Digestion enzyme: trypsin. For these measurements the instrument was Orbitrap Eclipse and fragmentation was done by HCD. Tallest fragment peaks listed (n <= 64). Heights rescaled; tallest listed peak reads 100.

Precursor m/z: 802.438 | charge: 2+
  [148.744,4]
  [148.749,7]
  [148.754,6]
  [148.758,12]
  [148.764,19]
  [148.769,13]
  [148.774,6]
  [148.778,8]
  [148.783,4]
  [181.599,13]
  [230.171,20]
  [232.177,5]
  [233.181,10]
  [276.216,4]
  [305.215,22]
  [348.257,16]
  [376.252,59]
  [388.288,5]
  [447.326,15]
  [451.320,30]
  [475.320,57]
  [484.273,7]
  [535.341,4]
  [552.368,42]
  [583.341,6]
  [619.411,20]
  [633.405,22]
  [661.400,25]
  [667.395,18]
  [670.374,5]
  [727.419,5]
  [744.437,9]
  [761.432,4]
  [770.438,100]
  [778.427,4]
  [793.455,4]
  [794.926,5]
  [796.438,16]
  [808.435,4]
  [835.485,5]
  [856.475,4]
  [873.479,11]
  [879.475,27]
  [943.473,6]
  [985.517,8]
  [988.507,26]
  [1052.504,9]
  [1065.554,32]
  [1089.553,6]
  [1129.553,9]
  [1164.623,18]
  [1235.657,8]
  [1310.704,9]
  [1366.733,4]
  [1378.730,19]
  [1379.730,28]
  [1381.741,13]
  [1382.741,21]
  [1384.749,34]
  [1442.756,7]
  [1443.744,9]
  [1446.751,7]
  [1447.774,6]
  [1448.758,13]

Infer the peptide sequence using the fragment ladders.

Charge 2+ and m/z 802.438 put the neutral mass of the precursor at 1602.861 Da.

y series read C-terminus first; origin at water plus a proton (19.018):
y1 451.320: +432.302 = K(+304.21)
y2 552.368: +101.048 = T
y3 667.395: +115.027 = D
y4 796.438: +129.043 = E
y5 943.473: +147.035 = M(+15.99)
y6 1129.553: +186.080 = W
Difference between MH+ and the last y ion: 474.32 = perhaps A + V, or G + L/I, after taking off the terminal +304.21 (order unknown)

b series (read from the N-terminus; start 1.007, a proton):
b1 376.252: +375.245 = A with the terminal +304.21
b2 475.320: +99.068 = V
b3 661.400: +186.080 = W
b4 808.435: +147.035 = M(+15.99)
b6 1052.504: +244.069 = perhaps D + E, or M(+15.99) + P (order unknown)
From the final b ion to the full peptide (MH+, water subtracted): 533.35 = perhaps K(+304.21) + T (order unknown)

Match: (tmtpro)-AVWM(ox)EDTK(tmtpro), calculated mass 1602.857 Da.

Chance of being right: 0.99
Explained peaks: intact tag at 305.22, a1 at 348.26, b1 at 376.25, a2 at 447.33, y1 at 451.32, b2 at 475.32, y2-NH3 at 535.34, y2 at 552.37, a3 at 633.41, b3 at 661.40, y3 at 667.40, b4-CH4SO at 744.44, precursor-CH4SO^2+ at 770.44, y4-H2O at 778.43, y4 at 796.44, b4 at 808.44, b5-CH4SO at 873.48, y5-CH4SO at 879.48, y5 at 943.47, b6-CH4SO at 988.51, b6 at 1052.50, y6-CH4SO at 1065.55, b7-CH4SO at 1089.55, y6 at 1129.55, y7-CH4SO at 1164.62